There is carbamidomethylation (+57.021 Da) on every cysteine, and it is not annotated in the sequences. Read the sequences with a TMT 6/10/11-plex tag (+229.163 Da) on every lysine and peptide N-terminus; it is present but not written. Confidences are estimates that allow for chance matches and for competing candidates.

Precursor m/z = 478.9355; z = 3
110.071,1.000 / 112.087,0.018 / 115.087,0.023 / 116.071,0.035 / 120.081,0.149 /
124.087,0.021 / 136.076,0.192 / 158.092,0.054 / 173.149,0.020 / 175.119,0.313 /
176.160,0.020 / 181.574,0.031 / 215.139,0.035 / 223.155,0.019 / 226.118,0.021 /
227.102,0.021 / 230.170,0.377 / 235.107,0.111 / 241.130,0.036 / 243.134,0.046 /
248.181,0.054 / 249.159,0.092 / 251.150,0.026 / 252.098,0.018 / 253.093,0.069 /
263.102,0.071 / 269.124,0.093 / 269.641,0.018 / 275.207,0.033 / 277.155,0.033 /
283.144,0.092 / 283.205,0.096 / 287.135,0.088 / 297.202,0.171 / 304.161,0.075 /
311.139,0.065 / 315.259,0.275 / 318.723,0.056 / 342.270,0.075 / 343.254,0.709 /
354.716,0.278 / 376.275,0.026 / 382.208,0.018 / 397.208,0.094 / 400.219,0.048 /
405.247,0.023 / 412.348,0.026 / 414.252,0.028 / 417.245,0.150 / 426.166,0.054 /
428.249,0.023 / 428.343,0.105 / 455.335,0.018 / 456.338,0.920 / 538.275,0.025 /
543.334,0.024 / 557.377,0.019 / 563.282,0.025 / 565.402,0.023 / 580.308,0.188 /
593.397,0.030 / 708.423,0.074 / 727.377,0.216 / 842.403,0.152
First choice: ILHDFYIER, 99%
Molecular formula: C65[13C]4H104N15[15N]O17; Error: -1.6 ppm; Matched intensity: 87%; Bonds covered: 8 of 8; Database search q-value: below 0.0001; Protein: RNA polymerase II-associated protein 3 (Rpap3, Q9D706); Residues: 592-600; Taxon: Mus musculus; Residues whose order the peaks leave open: none
Fragment ions: H immonium 110.071, R-17 immonium 112.087, F immonium 120.081, Y immonium 136.076, y1-17 158.092, y1 175.119, internal IE-28 215.139, internal LH-28 223.155, whole tag 230.170, internal DF-28 235.107, internal IE 243.134, internal YI-28 249.159, internal LH 251.150, internal HD 253.093, internal DF 263.102, internal YI 277.155, internal FY-28 283.144, y2-17 287.135, b3^2 297.202, y2 304.161, internal FY 311.139, a1 315.259, b1 343.254, b4^2 354.716, y3-17 400.219, y3 417.245, internal DFY 426.166, b5^2 428.249, a2 428.343, b2 456.338, y4-17 563.282, a3 565.402, y4 580.308, b3 593.397, b4 708.423, y5 727.377, y6 842.403

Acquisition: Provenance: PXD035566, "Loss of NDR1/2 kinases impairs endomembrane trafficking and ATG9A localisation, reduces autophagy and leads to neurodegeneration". Sample organism: Mus musculus. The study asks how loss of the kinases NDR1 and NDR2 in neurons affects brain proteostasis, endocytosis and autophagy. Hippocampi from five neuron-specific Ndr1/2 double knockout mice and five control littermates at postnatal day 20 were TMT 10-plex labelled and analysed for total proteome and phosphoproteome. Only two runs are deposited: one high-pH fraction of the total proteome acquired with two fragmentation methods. Recorded for this sample: strain: C57BL/6J background; material: hippocampus; time: postnatal day 20; extract: total proteome (phospho-enrichment flow-through), high-pH reversed-phase fraction; tmt mix: 5 control and 5 Ndr1/2 double knockout hippocampi; fraction: high-pH fraction 4. The enzyme used for digestion was trypsin. MS/MS on Orbitrap Eclipse, fragmentation by HCD.